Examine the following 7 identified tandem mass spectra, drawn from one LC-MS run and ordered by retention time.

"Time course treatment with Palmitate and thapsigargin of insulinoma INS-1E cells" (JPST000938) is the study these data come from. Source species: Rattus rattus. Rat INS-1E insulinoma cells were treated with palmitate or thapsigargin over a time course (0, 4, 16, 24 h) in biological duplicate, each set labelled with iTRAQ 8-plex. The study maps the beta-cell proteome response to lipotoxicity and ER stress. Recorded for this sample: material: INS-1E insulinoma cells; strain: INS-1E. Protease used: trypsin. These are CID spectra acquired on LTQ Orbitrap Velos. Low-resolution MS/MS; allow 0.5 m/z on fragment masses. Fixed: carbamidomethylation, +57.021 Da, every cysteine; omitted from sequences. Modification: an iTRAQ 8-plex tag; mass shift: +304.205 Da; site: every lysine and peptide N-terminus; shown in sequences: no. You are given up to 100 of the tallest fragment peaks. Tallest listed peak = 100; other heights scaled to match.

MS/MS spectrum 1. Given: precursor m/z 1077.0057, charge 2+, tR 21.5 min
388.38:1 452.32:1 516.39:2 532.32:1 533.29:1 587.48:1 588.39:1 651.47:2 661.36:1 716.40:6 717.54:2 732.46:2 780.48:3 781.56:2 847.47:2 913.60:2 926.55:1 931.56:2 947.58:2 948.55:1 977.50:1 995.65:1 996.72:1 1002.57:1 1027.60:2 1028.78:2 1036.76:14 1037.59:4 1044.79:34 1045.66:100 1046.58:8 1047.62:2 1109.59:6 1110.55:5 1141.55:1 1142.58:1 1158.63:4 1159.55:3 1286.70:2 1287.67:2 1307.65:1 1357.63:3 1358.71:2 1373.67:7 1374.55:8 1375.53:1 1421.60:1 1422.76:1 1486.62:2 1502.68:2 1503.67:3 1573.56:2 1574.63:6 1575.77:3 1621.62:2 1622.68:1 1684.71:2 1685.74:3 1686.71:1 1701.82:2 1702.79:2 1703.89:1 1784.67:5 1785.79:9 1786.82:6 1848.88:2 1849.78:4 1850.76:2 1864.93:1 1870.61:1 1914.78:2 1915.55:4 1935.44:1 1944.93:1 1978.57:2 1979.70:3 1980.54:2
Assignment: M[Oxidation]QAESQNPTNAELEDR, probability 0.99
Elemental formula: C79[13C]7H141N26[15N]O35S
Intensity explained: 23%
Source protein: Tankyrase 1 binding protein 1 (Tnks1bp1, D3ZF26)
Residues the ladder does not order: M1-E4, S5-Q6, L13-R16
Labelled peaks:
| m/z | ion |
|---|---|
| 532.32 | y4 |
| 661.36 | y5 +E |
| 732.46 | y6 +A |
| 947.58 | y8 +TN |
| 1044.79 | y9 +P |
| 1158.63 | y10 +N |
| 1373.67 | y12 +SQ |
| 780.48 | b4 |
| 1109.59 | b7 +SQN |
| 1307.65 | b9 +PT |
| 1027.60 | y9-NH3 |
| 948.55 | y8 isotope |
| 1028.78 | y9-NH3 isotope |
| 1110.55 | b7 isotope |
| 1159.55 | y10 isotope |

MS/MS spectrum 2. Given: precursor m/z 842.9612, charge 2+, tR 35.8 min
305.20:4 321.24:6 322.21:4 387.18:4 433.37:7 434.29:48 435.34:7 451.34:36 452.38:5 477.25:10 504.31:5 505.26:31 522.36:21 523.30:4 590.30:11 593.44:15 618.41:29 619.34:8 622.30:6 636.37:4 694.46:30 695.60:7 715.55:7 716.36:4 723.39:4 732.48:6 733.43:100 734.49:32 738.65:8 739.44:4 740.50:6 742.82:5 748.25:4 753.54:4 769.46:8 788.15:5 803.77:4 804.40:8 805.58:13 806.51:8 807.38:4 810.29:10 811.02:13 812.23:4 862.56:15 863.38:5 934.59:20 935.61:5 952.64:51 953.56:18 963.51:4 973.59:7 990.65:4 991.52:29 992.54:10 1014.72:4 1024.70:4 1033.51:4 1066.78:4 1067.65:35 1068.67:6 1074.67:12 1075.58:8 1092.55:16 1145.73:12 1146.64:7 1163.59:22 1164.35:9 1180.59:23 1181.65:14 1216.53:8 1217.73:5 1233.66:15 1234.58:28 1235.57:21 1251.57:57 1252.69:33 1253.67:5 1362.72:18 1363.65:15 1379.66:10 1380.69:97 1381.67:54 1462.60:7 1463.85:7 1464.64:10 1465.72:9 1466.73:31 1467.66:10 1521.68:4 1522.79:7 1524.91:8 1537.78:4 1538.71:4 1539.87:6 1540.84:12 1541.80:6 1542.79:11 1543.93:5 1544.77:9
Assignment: EALDEETAAK, probability 0.99
Elemental formula: C58[13C]14H121N17[15N]2O26
Intensity explained: 60%
Source protein: Rab GTPase-binding effector protein 2 (Rabep2, Q62835)
Residues the ladder does not order: none
Labelled peaks:
| m/z | ion |
|---|---|
| 451.34 | y1 +K |
| 522.36 | y2 +A |
| 593.44 | y3 +A |
| 694.46 | y4 +T |
| 952.64 | y6 +EE |
| 1067.65 | y7 +D |
| 1180.59 | y8 +L |
| 1251.57 | y9 +A |
| 434.29 | b1 +E |
| 505.26 | b2 +A |
| 618.41 | b3 +L |
| 733.43 | b4 +D |
| 862.56 | b5 +E |
| 991.52 | b6 +E |
| 1092.55 | b7 +T |
| 1163.59 | b8 +A |
| 1234.58 | b9 +A |
| 433.37 | y1-H2O |
| 504.31 | y2-H2O |
| 805.58 | y5-H2O |
| 934.59 | y6-H2O |
| 1233.66 | y9-H2O |
| 715.55 | b4-H2O |
| 973.59 | b6-H2O |
| 1216.53 | b9-H2O |
| 963.51 | a6 |
| 477.25 | a2 or y6++ |
| 435.34 | b1 isotope |
| 452.38 | y1 isotope |
| 523.30 | y2 isotope |
| 619.34 | b3 isotope |
| 695.60 | y4 isotope |
| 734.49 | b4 isotope |
| 863.38 | b5 isotope |
| 953.56 | y6 isotope |
| 992.54 | b6 isotope |
| 1068.67 | y7 isotope |
| 1181.65 | y8 isotope |
| 1217.73 | b9-H2O isotope |
| 1235.57 | b9 isotope |
| 1252.69 | y9 isotope |

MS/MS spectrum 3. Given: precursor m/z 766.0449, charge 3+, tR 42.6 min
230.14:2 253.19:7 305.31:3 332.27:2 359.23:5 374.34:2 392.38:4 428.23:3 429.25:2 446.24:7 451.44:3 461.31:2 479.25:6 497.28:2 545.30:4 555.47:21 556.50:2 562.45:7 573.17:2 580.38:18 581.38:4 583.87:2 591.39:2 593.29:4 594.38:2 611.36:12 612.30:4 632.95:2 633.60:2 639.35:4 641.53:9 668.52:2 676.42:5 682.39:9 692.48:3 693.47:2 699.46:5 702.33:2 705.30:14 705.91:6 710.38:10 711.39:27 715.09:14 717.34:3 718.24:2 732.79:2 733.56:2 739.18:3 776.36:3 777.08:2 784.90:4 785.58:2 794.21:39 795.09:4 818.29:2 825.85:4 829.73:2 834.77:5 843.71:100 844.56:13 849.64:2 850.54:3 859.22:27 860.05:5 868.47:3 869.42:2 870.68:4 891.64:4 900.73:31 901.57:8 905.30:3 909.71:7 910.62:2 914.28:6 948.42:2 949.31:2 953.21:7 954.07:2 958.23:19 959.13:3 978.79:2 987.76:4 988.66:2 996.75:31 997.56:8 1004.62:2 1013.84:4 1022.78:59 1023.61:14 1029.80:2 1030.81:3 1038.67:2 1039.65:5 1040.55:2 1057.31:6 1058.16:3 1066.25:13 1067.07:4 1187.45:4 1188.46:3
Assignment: SSTPKGDM[Oxidation]SAVNDESF, probability 0.99
Elemental formula: C82[13C]14H154N24[15N]2O36S
Intensity explained: 55%
Residues the ladder does not order: S2-T3, P4-K5, G6-D7, S9-A10
Labelled peaks:
| m/z | ion |
|---|---|
| 253.19 | y2 +SF |
| 497.28 | y4 +DE |
| 611.36 | y5 +N |
| 710.38 | y6 +V |
| 868.47 | y8 +SA |
| 1187.45 | y11 +GDM[Oxidation] |
| 859.22 | y13++ +PK |
| 392.38 | b1 +S |
| 580.38 | b3 +ST |
| 555.47 | b5++ +PK |
| 641.53 | b7++ +GD |
| 715.09 | b8++ +M[Oxidation] |
| 794.21 | b10++ +SA |
| 843.71 | b11++ +V |
| 900.73 | b12++ +N |
| 958.23 | b13++ +D |
| 1022.78 | b14++ +E |
| 1066.25 | b15++ +S |
| 593.29 | y5-H2O |
| 461.31 | b2-H2O |
| 451.44 | a2 |
| 581.38 | b3 isotope |
| 612.30 | y5 isotope |
| 1188.46 | y11 isotope |

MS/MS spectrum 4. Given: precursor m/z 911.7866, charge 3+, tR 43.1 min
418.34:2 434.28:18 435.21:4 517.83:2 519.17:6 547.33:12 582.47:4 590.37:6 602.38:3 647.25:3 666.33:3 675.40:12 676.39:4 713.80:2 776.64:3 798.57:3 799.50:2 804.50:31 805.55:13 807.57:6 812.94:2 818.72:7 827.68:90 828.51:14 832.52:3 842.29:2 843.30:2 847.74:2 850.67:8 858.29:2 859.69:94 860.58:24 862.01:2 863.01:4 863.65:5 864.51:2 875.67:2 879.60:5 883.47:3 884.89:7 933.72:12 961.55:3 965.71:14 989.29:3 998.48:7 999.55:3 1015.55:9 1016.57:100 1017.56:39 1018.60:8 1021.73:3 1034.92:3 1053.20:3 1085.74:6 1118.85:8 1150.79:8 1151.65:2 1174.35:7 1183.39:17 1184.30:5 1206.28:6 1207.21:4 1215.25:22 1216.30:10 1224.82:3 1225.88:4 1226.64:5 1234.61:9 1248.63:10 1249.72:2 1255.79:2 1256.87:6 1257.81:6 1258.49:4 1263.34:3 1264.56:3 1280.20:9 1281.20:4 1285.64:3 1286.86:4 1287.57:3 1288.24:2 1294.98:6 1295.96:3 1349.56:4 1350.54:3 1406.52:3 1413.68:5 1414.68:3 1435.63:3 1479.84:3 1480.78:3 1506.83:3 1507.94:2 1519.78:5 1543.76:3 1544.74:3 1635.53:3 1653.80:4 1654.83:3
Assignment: EIQEPDPTYEEKM[Oxidation]QTDR, probability 0.99
Elemental formula: C102[13C]14H185N29[15N]2O42S
Intensity explained: 44%
Source protein: SWI/SNF related, matrix associated, actin dependent regulator of chromatin, subfamily a, member 5 (Smarca5, A0A8I5ZQQ5)
Residues the ladder does not order: P5-D6, P7-T8, Y9-E10, E11-K12, Q14-D16
Labelled peaks:
| m/z | ion |
|---|---|
| 519.17 | y4 |
| 666.33 | y5 +M[Oxidation] |
| 1519.78 | y9 |
| 859.69 | y11++ +PT |
| 965.71 | y13++ +PD |
| 434.28 | b1 +E |
| 547.33 | b2 +I |
| 675.40 | b3 +Q |
| 804.50 | b4 +E |
| 1016.57 | b6 +PD |
| 1506.83 | b10 |
| 1280.20 | b16++ |
| 883.47 | b5-H2O |
| 998.48 | b6-H2O |
| 435.21 | b1 isotope |
| 676.39 | b3 isotope |
| 805.55 | b4 isotope |
| 1017.56 | b6 isotope |
| 1507.94 | b10 isotope |

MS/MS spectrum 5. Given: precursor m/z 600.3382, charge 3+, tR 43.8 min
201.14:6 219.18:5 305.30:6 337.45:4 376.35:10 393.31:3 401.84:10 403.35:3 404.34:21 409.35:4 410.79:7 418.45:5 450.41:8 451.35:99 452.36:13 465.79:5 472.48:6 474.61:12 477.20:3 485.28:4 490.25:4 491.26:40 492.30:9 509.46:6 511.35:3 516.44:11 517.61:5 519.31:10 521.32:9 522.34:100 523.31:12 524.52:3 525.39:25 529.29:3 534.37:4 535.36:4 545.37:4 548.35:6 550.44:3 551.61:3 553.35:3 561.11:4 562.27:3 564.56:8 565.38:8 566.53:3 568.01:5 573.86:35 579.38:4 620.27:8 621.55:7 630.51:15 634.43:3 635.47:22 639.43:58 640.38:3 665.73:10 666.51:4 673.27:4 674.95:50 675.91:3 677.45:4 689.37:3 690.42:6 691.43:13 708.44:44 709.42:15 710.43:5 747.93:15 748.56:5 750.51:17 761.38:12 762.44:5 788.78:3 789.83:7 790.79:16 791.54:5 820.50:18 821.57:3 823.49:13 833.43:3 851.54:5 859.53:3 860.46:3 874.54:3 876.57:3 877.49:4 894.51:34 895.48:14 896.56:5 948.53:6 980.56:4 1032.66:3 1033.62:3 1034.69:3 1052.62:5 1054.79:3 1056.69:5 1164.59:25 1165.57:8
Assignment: VDATEQTDLAK, probability 0.99
Elemental formula: C63[13C]14H131N19[15N]2O27
Intensity explained: 58%
Source protein: Protein disulfide-isomerase A4 (Pdia4, P38659)
Residues the ladder does not order: A3-T4
Labelled peaks:
| m/z | ion |
|---|---|
| 451.35 | y1 +K |
| 522.34 | y2 +A |
| 635.47 | y3 +L |
| 750.51 | y4 +D |
| 851.54 | y5 +T |
| 404.34 | b1 +V |
| 519.31 | b2 +D |
| 691.43 | b4 +AT |
| 820.50 | b5 +E |
| 410.79 | b5++ |
| 948.53 | b6 +Q |
| 474.61 | b6++ |
| 525.39 | b7++ +T |
| 1164.59 | b8 +D |
| 639.43 | b9++ +L |
| 674.95 | b10++ +A |
| 401.84 | b5-H2O++ |
| 516.44 | b7-H2O++ |
| 573.86 | b8-H2O++ |
| 630.51 | b9-H2O++ |
| 376.35 | a1 |
| 491.26 | a2 |
| 452.36 | y1 isotope |
| 523.31 | y2 isotope |
| 821.57 | b5 isotope |
| 1165.57 | b8 isotope |

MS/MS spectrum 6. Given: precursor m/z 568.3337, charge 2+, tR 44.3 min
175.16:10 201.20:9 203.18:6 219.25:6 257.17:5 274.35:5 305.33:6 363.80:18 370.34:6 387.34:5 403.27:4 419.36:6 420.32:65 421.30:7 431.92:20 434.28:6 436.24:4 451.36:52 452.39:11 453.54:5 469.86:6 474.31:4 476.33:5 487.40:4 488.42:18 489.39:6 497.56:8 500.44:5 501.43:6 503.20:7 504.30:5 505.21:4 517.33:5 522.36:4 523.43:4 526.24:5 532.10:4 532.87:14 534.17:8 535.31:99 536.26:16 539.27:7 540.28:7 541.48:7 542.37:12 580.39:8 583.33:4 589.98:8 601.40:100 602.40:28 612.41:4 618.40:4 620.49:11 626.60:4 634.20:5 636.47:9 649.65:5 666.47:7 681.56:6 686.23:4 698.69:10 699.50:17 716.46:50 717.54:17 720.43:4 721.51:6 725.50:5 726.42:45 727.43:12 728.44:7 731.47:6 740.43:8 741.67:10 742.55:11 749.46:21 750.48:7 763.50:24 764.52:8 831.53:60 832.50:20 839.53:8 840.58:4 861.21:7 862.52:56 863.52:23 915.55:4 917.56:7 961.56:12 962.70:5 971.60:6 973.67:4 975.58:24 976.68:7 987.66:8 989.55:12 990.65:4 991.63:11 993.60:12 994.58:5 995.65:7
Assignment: DDTLLVR, probability 0.99
Elemental formula: C42[13C]7H86N13[15N]O16
Intensity explained: 43%
Source protein: TNF receptor-associated factor 6 (Traf6, B5DF45)
Residues the ladder does not order: none
Labelled peaks:
| m/z | ion |
|---|---|
| 175.16 | y1 +R |
| 274.35 | y2 +V |
| 387.34 | y3 +L |
| 500.44 | y4 +L |
| 601.40 | y5 +T |
| 716.46 | y6 +D |
| 420.32 | b1 +D |
| 535.31 | b2 +D |
| 636.47 | b3 +T |
| 749.46 | b4 +L |
| 862.52 | b5 +L |
| 961.56 | b6 +V |
| 257.17 | y2-NH3 |
| 517.33 | b2-H2O |
| 618.40 | b3-H2O |
| 731.47 | b4-H2O |
| 421.30 | b1 isotope |
| 536.26 | b2 isotope |
| 602.40 | y5 isotope |
| 717.54 | y6 isotope |
| 750.48 | b4 isotope |
| 863.52 | b5 isotope |
| 962.70 | b6 isotope |

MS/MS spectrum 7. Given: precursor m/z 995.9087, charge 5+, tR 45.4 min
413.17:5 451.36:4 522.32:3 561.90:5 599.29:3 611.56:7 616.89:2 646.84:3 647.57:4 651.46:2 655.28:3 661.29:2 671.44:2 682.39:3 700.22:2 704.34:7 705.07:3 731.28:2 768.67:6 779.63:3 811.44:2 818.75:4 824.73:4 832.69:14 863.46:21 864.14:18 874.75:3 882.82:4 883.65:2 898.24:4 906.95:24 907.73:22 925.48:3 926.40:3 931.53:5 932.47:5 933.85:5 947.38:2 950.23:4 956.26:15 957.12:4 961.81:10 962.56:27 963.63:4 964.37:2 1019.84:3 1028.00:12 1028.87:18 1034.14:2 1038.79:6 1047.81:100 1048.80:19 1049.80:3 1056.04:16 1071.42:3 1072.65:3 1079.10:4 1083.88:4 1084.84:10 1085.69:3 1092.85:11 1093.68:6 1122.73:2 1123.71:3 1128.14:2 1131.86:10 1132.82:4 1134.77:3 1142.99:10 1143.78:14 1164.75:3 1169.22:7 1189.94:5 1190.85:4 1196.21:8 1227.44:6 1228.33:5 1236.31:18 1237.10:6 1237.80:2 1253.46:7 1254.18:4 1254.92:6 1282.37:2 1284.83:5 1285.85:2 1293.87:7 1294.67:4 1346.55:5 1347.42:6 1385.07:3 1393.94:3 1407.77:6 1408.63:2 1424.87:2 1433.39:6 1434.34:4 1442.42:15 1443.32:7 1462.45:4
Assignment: GKQAEVADQQTTDLPAENGETENQSPASEEEKEAK, probability 0.99
Elemental formula: C180[13C]28H340N56[15N]4O79
Intensity explained: 36%
Source protein: High-mobility group nucleosome binding domain 1 (Hmgn1, Q5U1W8)
Residues the ladder does not order: G1-E5, V6-D8, T11-L14, P15-A16, G19-E20, N23-Q24, P26-K32
Labelled peaks:
| m/z | ion |
|---|---|
| 451.36 | y1 +K |
| 522.32 | y2 +A |
| 651.46 | y3 +E |
| 863.46 | y10++ |
| 906.95 | y11++ +S |
| 1028.00 | y13++ +NQ |
| 1092.85 | y14++ +E |
| 1142.99 | y15++ +T |
| 1236.31 | y17++ +GE |
| 961.81 | y21+++ |
| 1122.73 | b5 |
| 1407.77 | b8 +VAD |
| 832.69 | b10++ +QQ |
| 1047.81 | b14++ |
| 1131.86 | b16++ +PA |
| 1196.21 | b17++ +E |
| 1408.63 | b8 isotope |